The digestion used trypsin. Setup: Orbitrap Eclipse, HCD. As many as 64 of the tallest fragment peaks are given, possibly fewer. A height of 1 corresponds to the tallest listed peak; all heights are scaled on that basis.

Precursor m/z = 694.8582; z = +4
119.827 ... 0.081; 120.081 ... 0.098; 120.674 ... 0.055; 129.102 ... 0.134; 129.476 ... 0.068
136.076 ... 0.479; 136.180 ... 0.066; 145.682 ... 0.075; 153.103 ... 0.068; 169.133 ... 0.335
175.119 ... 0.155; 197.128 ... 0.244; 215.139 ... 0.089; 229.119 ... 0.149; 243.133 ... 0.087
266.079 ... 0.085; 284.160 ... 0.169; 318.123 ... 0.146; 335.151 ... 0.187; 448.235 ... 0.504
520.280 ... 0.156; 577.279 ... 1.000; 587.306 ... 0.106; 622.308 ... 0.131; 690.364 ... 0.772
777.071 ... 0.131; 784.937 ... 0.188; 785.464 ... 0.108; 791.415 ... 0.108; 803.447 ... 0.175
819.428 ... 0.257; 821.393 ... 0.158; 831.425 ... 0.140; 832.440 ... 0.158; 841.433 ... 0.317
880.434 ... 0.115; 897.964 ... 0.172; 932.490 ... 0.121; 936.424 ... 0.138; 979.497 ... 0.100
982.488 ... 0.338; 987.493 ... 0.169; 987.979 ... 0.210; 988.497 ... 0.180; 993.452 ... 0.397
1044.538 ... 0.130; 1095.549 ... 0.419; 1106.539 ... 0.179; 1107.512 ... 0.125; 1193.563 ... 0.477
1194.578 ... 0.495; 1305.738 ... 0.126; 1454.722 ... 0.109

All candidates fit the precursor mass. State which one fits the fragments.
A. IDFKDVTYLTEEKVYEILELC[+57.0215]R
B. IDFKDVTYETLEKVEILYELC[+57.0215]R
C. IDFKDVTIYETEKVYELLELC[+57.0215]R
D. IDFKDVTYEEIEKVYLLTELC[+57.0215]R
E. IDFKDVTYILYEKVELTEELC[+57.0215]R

The answer is A, IDFKDVTYLTEEKVYEILELC[+57.0215]R. Matches (b and y ions) = 17 for A, 13 for B, 15 for C, 11 for D and 11 for E.

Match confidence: 99%
Peak annotations: 120.081 (immonium F), 136.076 (immonium Y), 175.119 (y1), 197.128 (int LT-H2O), 215.139 (int LT), 229.119 (b2), 243.133 (int EI), 318.123 (y2-NH3), 335.151 (y2), 448.235 (y3), 520.280 (int EKVY), 577.279 (y4), 690.364 (y5), 777.071 (b19+++), 803.447 (y6), 819.428 (b7), 832.440 (b14-H2O++), 841.433 (b14++), 897.964 (y14++), 932.490 (y7), 979.497 (y15++), 982.488 (b8), 987.493 (b16++), 1095.549 (y8), 1454.722 (b12)